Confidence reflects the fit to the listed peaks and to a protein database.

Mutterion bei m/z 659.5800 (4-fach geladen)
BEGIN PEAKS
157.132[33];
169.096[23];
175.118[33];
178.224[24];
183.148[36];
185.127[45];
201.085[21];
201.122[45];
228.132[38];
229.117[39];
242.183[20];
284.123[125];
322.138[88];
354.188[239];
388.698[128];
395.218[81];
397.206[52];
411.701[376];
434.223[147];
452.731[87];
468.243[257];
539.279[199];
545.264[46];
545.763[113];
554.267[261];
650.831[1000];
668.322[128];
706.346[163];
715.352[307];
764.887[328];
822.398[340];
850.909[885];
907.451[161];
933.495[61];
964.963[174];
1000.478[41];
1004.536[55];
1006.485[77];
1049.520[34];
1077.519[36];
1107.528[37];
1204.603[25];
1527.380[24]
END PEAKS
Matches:
#1 [+26.0157]-PAKTDPADLGDVEPLADDTASQARR	outside chance, 35%
Observed mass: 2634.291 Da
Peak annotations: [(157.132, "internal-LA-CO"), (169.096, "internal-PA"), (175.118, "y1"), (185.127, "internal-LA"), (201.122, "internal-DL-CO"), (229.117, "internal-DL"), (284.123, "internal-DPA"), (354.188, "b7^2"), (395.218, "y7^2"), (397.206, "internal-PADL"), (411.701, "b8^2"), (434.223, "y12^3"), (452.731, "y8^2"), (468.243, "b9^2"), (539.279, "b5"), (545.264, "b11-H2O^2"), (545.763, "y10^2"), (554.267, "b11^2"), (650.831, "y12^2"), (668.322, "b13^2"), (706.346, "y13-H2O^2"), (715.352, "y13^2"), (764.887, "y14^2"), (822.398, "b8"), (850.909, "y16^2"), (907.451, "y17^2"), (964.963, "y18^2"), (1000.478, "y19^2"), (1107.528, "b11")]

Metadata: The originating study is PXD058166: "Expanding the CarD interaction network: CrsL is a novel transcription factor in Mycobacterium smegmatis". In terms of species, the sample is from Mycolicibacterium smegmatis. The digest was prepared with trypsin. The peptide ions were fragmented by HCD; the mass spectrometer was Orbitrap Fusion Lumos.